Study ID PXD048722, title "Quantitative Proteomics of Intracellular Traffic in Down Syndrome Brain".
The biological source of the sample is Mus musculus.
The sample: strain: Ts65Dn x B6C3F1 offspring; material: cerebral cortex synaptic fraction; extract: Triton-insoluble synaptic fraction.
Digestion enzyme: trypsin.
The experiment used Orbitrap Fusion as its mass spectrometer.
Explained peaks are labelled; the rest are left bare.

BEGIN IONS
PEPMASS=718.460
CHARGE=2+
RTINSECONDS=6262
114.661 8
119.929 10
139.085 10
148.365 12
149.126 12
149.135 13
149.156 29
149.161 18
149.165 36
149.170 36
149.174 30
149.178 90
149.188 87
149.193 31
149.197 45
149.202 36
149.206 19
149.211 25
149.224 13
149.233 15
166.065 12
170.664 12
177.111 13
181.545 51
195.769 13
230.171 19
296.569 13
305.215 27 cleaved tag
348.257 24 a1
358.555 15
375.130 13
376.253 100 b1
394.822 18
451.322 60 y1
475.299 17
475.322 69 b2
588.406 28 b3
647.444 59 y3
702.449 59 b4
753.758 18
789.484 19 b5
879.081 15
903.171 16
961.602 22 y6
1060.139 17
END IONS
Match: [TMTpro]-AVLNSPVK[TMTpro]
Confidence: firm, 99%
Formula: C53[13C]14H116N12[15N]4O17
Monoisotopic mass: 1434.9055 Da
Share of listed intensity explained: 36%
Cleavages seen: 6 of 7
Organism: Mus musculus
Neutral mass: 1434.905 Da